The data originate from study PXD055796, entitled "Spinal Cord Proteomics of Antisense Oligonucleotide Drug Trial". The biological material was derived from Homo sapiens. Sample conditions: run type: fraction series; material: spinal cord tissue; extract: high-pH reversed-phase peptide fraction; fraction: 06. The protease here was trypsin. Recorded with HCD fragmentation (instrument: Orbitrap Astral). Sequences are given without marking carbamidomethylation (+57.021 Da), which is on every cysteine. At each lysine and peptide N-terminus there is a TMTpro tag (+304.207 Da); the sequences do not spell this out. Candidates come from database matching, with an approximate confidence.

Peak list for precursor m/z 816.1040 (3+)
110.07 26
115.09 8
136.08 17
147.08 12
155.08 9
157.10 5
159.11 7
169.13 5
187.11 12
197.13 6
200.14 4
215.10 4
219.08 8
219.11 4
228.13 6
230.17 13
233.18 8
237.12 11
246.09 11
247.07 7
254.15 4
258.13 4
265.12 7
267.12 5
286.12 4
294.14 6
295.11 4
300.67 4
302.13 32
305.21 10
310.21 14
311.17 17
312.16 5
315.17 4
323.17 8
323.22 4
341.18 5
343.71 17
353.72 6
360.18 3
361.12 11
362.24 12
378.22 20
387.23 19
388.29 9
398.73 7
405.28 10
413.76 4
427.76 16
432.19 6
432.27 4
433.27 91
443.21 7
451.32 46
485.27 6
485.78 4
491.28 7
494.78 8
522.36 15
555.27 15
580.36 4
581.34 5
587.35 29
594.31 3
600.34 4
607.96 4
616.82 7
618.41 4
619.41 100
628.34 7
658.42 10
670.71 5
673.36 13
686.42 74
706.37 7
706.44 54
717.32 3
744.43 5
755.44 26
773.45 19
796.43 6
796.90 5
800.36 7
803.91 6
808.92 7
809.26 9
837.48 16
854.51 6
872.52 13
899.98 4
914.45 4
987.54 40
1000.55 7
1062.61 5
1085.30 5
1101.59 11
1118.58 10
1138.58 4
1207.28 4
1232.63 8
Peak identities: 451.32 (y1), 522.36 (y2), 619.41 (y3), 310.21 (y3²⁺), 706.44 (y4), 353.72 (y4²⁺), 837.48 (y5), 1000.55 (y6), 1101.59 (y7), 362.24 (b1), 433.27 (b2), 587.35 (b4), 686.42 (b5), 773.45 (b6), 872.52 (b7), 987.54 (b8), 1118.58 (b9), 1232.63 (b10), 755.44 (b6-H2O), 854.51 (b7-H2O), 405.28 (a2), 658.42 (a5), 155.08 (internal PG), 157.10 (internal GV), 159.11 (internal VS-CO), 187.11 (internal VS), 200.14 (internal NI-CO), 215.10 (internal VD), 219.08 (internal MS), 228.13 (internal NI), 237.12 (internal TY-CO), 246.09 (internal MN), 247.07 (internal DM), 254.15 (internal PGV), 265.12 (internal TY), 267.12 (internal YM-CO), 295.11 (internal YM), 302.13 (internal SVD), 341.18 (internal PGVS), 361.12 (internal DMN), 555.27 (internal PGVSVD), 136.08 (immonium Y), 305.21 (tag ion)
What it could be:
1. GAPGVSVDMNITYMSPAK (confident, 99%)
Molecular formula: C95[13C]14H178N22[15N]4O32S2
Calculated monoisotopic mass: 2445.2893 Da
Precursor error: +0.4 ppm
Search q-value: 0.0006
From protein: Acyl-coenzyme A thioesterase 13 (ACOT13, Q9NPJ3)
Protein's organism: Homo sapiens
Measured neutral mass: 2445.290 Da
Residues the ladder does not order: P3-G4